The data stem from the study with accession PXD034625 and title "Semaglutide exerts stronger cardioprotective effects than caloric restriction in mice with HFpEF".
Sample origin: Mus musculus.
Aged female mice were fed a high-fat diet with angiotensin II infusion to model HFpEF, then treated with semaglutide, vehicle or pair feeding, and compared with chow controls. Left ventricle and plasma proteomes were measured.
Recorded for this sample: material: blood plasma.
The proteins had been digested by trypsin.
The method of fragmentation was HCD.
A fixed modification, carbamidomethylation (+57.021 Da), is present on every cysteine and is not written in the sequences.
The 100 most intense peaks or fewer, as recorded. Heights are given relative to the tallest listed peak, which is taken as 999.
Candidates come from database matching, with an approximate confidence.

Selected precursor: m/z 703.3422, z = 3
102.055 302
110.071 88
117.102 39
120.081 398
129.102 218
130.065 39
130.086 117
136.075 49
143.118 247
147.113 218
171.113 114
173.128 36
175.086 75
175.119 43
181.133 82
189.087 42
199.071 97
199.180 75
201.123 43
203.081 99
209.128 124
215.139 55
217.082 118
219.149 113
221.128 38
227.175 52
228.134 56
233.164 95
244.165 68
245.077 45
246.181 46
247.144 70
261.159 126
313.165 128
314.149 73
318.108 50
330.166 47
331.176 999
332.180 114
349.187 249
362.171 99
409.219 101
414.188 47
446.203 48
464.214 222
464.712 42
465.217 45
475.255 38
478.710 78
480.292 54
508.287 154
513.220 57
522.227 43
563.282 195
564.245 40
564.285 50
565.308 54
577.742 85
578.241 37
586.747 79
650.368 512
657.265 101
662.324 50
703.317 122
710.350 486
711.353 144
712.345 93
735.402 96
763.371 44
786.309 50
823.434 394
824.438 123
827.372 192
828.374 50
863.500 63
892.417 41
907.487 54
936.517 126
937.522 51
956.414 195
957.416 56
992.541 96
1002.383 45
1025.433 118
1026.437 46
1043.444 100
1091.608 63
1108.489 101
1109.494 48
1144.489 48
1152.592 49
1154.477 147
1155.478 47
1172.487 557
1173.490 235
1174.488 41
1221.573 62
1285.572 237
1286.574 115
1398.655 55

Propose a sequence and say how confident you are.
* AVTHVGM(+15.99)DESEIIFVDW(+15.99)K (confidence 0.90)

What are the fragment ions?
102.055: E immonium | 110.071: H immonium | 120.081: F immonium | 129.102: y1-H2O | 130.086: y1-NH3 | 143.118: a2 | 147.113: y1 | 171.113: b2 | 173.128: int(VT-CO) | 189.087: int(ES-CO) | 199.071: int(ES-H2O) | 199.180: int(II-CO) | 201.123: int(VT) | 217.082: int(ES) | 219.149: int(FV-CO) | 227.175: int(II) | 233.164: int(IF-CO) | 244.165: a3 | 245.077: int(DE) | 247.144: int(FV) | 261.159: int(IF) | 318.108: int(DW(+15.99)) | 330.166: int(SEI) | 331.176: y2-H2O | 332.180: y2-H2O 13C | 349.187: y2 | 362.171: int(FVD) | 409.219: b4 | 414.188: b8^2 | 446.203: y3-H2O | 464.214: y3 | 465.217: y3 13C | 475.255: int(IFVD) | 478.710: b9^2 | 480.292: a5 | 508.287: b5 | 513.220: b10-H2O^2 | 522.227: b10^2 | 563.282: y4 | 564.245: int(FVDW(+15.99)) | 564.285: y4 13C | 565.308: b6 | 577.742: b11-H2O^2 | 578.241: b11-H2O^2 13C | 586.747: b11^2 | 710.350: y5 | 711.353: y5 13C | 712.345: b7 | 763.371: b8-CH4SO | 823.434: y6 | 824.438: y6 13C | 827.372: b8 | 828.374: b8 13C | 892.417: b9-CH4SO | 936.517: y7 | 937.522: y7 13C | 956.414: b9 | 957.416: b9 13C | 1025.433: b10-H2O | 1026.437: b10-H2O 13C | 1043.444: b10 | 1108.489: b11-CH4SO | 1109.494: b11-CH4SO 13C | 1144.489: a11 | 1152.592: y9 | 1154.477: b11-H2O | 1155.478: b11-H2O 13C | 1172.487: b11 | 1173.490: b11 13C | 1174.488: b11 13C2 | 1221.573: b12-CH4SO | 1285.572: b12 | 1286.574: b12 13C | 1398.655: b13

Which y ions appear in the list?
y1, y2, y3, y4, y5, y6, y7 and y9.

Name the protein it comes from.
Alpha-1-acid glycoprotein 2 (Orm2, P07361), residues 163 to 180; it is shared, with other genes numbering 2.

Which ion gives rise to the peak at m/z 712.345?
Ion: b7. m/z: 712.345. Corresponds to the first 7 residues (AVTHVGM), charge 1+.